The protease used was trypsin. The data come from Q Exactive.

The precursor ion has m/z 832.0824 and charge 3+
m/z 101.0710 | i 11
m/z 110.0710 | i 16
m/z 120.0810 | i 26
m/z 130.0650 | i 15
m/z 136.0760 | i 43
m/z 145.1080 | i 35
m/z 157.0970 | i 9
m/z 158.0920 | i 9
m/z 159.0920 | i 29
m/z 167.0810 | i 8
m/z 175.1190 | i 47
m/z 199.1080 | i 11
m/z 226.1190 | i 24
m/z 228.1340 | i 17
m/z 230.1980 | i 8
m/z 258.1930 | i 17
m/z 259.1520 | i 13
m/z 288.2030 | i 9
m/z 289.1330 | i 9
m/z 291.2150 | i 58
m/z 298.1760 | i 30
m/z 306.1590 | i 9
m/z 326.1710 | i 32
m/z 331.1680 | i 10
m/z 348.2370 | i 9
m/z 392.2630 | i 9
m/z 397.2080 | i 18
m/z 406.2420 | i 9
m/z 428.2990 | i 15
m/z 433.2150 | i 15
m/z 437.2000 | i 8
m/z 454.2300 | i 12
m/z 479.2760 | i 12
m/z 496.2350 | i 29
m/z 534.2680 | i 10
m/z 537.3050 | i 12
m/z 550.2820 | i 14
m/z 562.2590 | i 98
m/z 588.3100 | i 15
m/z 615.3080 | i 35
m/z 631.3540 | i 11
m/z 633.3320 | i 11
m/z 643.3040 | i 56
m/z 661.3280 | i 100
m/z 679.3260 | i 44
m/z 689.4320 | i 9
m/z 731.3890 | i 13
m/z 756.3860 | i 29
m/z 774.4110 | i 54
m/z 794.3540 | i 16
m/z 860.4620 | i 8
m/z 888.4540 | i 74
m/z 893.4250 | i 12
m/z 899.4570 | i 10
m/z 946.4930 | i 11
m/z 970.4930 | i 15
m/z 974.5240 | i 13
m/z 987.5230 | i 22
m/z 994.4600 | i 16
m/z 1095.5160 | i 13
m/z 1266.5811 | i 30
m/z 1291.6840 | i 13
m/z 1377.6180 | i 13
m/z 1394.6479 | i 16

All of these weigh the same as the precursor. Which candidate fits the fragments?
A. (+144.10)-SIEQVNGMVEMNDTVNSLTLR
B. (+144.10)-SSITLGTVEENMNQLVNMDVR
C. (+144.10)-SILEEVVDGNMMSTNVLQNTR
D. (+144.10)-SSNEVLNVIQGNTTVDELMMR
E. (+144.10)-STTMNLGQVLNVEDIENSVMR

(+144.10)-SSNEVLNVIQGNTTVDELMMR, listed as D. Matching b and y ions: 2 for A, 2 for B, 2 for C, 17 for D and 3 for E.

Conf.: 99%
Peak labels:
ion	m/z
y1 +R	175.1190
y2 +M	306.1590
y3 +M	437.2000
y4 +L	550.2820
y5 +E	679.3260
y6 +D	794.3540
y7 +V	893.4250
y8 +T	994.4600
y9 +T	1095.5160
y11 +GN	1266.5811
y12 +Q	1394.6479
b3 +(+144.10)-SSN	433.2150
b4 +E	562.2590
b5 +V	661.3280
b6 +L	774.4110
b7 +N	888.4540
b8 +V	987.5230
y1-NH3	158.0920
y2-NH3	289.1330
y12-NH3	1377.6180
b8-NH3	970.4930
a5	633.3320
a7	860.4620
internal LN	228.1340
imm. Q	101.0710
cleaved tag	145.1080